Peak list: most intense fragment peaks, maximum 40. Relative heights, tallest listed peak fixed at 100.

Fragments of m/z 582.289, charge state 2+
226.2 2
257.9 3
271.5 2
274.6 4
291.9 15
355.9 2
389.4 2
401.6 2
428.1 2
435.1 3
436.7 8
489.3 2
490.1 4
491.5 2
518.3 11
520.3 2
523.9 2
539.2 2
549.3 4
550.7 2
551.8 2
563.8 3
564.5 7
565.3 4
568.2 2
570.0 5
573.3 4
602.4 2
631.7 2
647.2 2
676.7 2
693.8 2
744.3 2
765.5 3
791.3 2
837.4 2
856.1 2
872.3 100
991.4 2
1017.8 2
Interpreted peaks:
ion	m/z
b2	291.9
y8(2+)	436.7
a4	489.3
prec-H2O(2+)	573.3
y6	647.2
b6	744.3
y8	872.3
Candidates, best first: {"YQPQQVESGK": "95%"}
Modified residues: none; Elemental formula: C50H78N14O18; Matched intensity: 59%; Bonds covered: 3 of 9; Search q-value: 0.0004; Protein: Valine--tRNA ligase (valS, A0A2T5IR62); Location: 11-20; Organism: Trichococcus patagoniensis; Observed mass: 1162.563 Da; Order taken from the database: Y1-Q2, P3-Q4, Q5-V6, E7-K10

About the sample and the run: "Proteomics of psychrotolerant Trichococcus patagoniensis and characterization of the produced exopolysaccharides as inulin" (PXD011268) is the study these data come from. Species sampled: Trichococcus patagoniensis. The sample: strain: DSM 18806T; material: cells; treatment: growth at 30 °C; extract: French press lysate, in-gel tryptic digest; fraction: gel slice a. Proteins were subjected to digestion with trypsin. Fragmentation was carried out by CID, with LTQ Orbitrap as the instrument. Fragments were measured at unit resolution, so match them within 0.5 m/z.